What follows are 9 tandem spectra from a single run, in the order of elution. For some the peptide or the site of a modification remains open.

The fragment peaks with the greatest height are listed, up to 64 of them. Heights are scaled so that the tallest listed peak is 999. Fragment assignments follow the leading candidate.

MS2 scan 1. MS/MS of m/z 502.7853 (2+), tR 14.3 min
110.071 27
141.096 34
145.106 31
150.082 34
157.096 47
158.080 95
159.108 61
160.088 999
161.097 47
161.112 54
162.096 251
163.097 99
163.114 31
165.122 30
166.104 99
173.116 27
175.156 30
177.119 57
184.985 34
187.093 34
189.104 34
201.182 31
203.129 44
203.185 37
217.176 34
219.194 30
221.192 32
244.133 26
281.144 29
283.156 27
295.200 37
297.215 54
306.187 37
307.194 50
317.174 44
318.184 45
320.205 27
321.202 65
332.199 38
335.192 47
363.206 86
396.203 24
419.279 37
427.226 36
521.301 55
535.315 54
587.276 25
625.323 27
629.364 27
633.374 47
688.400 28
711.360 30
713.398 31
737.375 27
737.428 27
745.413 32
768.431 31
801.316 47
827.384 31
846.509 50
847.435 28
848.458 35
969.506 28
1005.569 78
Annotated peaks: none
Suggested sequence: not identified
Neutral mass: 1003.556 Da

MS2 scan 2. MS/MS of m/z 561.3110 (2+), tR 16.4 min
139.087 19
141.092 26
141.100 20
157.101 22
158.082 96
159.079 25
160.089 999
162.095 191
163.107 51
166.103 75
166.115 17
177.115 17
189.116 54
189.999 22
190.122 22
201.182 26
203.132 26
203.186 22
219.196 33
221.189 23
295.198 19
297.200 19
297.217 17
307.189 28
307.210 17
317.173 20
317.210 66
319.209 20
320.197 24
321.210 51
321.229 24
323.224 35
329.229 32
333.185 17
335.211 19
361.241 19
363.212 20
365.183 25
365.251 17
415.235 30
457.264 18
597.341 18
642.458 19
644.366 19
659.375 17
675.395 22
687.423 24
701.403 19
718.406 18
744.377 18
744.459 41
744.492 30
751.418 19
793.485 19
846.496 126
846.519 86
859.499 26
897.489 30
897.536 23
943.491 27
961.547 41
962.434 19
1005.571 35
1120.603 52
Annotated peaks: none
Suggested sequence: none found
Neutral mass: 1120.607 Da

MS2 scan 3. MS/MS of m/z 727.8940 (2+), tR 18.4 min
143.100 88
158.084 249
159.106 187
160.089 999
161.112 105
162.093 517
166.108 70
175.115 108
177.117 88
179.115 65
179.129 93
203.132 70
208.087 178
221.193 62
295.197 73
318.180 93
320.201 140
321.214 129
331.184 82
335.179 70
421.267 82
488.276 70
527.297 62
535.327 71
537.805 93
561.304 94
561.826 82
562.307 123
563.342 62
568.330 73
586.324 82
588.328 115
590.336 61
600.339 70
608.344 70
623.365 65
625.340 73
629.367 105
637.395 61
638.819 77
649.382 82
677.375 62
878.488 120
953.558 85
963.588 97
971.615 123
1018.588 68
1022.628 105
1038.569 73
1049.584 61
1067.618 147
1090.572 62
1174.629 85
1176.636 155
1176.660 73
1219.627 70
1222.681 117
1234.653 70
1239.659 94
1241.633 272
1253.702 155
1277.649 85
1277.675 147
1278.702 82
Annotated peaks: none
Suggested sequence: unidentified
Neutral mass: 1453.773 Da

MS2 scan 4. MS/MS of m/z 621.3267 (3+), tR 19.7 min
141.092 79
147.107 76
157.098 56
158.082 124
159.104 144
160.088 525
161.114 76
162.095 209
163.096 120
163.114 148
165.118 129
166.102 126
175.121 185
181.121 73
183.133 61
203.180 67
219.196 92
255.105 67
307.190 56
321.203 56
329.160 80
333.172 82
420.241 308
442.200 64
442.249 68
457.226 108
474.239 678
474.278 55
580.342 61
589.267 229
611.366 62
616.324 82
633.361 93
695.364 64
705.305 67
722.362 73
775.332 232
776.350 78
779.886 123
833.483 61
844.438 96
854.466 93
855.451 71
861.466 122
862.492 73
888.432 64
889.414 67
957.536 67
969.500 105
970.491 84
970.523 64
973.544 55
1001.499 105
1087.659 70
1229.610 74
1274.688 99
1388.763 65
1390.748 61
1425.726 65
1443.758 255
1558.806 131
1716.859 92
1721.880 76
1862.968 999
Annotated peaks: none
Suggested sequence: no peptide assigned
Neutral mass: 1860.958 Da

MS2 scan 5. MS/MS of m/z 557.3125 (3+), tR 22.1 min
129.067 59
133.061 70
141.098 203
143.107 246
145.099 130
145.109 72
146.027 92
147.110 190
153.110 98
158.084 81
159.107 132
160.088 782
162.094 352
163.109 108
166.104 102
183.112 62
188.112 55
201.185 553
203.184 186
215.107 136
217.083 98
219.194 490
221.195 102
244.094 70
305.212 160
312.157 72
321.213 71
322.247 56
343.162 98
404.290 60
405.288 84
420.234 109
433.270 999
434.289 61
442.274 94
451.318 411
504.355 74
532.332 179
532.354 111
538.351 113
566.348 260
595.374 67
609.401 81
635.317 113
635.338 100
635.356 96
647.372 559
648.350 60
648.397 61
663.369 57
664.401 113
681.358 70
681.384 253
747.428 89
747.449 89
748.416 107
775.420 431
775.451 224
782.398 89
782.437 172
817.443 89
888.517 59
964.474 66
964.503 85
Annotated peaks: none
Suggested sequence: no peptide assigned
Neutral mass: 1668.916 Da

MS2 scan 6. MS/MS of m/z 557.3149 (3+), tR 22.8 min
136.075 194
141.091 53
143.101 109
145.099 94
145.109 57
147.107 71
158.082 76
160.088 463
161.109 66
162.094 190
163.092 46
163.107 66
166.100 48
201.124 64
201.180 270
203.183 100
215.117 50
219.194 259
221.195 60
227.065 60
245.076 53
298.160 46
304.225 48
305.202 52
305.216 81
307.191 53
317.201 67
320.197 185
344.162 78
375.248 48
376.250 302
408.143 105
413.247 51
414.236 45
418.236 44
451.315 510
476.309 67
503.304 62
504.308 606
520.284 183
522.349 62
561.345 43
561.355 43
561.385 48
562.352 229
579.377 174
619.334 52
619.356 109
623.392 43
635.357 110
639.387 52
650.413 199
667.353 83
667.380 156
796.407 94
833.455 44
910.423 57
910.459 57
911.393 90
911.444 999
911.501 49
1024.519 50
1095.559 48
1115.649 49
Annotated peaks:
504.31 → b3
451.32 → y1
376.25 → b1
476.31 → a3
522.35 → y2
619.33 → y9^2+
623.39 → y3
Suggested sequence: (itraq8)-AGAEGTQQTAK(itraq8) (prob. 0.65)
Neutral mass: 1668.923 Da

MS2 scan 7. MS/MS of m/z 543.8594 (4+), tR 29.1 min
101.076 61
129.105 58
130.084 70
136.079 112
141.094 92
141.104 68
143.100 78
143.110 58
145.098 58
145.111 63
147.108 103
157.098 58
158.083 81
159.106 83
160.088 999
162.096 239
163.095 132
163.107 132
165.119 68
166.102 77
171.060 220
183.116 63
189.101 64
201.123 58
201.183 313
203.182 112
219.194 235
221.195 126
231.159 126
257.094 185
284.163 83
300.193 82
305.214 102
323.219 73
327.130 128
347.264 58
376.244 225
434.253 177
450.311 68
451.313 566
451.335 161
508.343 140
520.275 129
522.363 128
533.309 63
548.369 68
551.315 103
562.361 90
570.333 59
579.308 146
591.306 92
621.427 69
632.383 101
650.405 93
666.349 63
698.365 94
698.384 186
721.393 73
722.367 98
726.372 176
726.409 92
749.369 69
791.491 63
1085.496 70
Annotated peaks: none
Suggested sequence: not identified
Neutral mass: 2171.408 Da

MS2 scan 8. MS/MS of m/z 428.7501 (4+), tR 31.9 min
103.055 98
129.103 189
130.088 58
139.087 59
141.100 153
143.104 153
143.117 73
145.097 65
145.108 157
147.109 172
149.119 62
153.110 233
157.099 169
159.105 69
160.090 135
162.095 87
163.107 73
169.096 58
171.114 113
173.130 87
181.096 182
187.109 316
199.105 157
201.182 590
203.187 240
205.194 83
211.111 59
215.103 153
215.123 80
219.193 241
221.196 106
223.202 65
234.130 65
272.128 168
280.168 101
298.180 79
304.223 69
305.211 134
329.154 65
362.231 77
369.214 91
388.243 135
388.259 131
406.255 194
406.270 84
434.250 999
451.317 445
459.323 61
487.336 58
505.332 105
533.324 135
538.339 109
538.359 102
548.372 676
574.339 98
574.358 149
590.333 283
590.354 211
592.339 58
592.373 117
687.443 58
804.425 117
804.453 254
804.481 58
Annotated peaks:
434.25 → b1
548.37 → y2
451.32 → y1
590.33 → y8^2+
804.45 → b5
590.35 → b3
406.26 → a1
533.32 → b2
305.21 → whole tag
505.33 → a2
Suggested sequence: (itraq8)-EVGVDVNFPK(itraq8) (prob. 0.99)
Formula: C64[13C]14H126N18[15N]2O22; Calculated mass: 1710.9766 Da; Taxon: Mus musculus; Neutral mass: 1710.971 Da

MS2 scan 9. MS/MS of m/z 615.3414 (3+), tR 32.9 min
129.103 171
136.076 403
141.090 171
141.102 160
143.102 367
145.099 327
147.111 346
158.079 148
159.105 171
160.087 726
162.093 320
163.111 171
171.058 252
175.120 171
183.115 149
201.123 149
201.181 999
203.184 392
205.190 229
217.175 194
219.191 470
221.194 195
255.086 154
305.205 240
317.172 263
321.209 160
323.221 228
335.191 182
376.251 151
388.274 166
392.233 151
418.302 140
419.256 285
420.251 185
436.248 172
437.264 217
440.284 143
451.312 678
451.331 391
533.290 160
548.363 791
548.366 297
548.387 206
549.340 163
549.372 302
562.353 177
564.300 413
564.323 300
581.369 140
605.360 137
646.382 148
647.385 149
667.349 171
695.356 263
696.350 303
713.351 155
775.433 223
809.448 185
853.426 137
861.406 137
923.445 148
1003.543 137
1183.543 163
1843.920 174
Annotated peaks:
451.31 → y1
136.08 → immonium Y
419.26 → b1
775.43 → b4
533.29 → b2
646.38 → b3
1003.54 → b6
Suggested sequence: (itraq8)-NNLEIDLNYK(itraq8) (prob. 0.45)
Neutral mass: 1843.002 Da

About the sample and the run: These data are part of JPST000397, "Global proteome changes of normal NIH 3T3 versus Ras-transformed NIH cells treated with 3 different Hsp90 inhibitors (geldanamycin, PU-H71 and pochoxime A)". The sample material stems from Mus musculus. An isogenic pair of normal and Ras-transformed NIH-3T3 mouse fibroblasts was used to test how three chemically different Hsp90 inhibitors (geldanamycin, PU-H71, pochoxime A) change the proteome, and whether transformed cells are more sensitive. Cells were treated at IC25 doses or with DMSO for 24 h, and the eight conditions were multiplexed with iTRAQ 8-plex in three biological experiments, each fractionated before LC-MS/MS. Cell pellets after 24 h inhibitor or DMSO treatment; tryptic digestion, iTRAQ 8-plex labelling, peptide fractionation, LC-MS/MS on TripleTOF 5600, quantification with ProteinPilot. Experimental condition: material: cultured fibroblast cells; time: 24 h treatment; medium: DMEM with 10% fetal bovine serum; mixed in run: normal NIH-3T3 and Ras-transformed NIH-3T3 cells treated with vehicle (DMSO), geldanamycin, PU-H71 or pochoxime A. Enzyme: trypsin. Acquisition was done on TripleTOF 5600.